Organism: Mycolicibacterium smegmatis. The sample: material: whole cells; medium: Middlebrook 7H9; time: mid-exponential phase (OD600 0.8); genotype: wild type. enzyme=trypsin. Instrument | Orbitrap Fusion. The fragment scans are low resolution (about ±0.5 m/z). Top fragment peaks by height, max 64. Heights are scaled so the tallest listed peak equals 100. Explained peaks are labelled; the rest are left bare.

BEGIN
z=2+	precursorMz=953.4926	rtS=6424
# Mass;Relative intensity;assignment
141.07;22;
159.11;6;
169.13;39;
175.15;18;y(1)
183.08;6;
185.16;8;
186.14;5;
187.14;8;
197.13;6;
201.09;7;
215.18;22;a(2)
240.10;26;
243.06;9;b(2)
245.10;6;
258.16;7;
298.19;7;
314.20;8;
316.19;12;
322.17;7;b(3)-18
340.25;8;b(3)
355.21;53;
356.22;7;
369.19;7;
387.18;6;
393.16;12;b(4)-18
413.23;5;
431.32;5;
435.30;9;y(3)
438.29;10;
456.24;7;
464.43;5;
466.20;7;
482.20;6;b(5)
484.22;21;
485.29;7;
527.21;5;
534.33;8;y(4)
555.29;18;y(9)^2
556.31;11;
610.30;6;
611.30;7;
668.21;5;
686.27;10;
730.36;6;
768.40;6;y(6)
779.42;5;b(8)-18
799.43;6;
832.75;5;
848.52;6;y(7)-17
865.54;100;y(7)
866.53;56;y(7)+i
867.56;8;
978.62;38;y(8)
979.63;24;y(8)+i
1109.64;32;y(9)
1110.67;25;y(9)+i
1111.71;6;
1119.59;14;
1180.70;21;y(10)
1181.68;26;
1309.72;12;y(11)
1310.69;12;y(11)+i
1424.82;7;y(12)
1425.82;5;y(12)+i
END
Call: ELPAADEAMLPSFVFLR (99%)
Mods: none; Monoisotopic mass: 1904.9706 Da; Error: +0.0 ppm; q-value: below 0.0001; From protein: Aminoglycoside phosphotransferase (MSMEG_0270, A0QP47)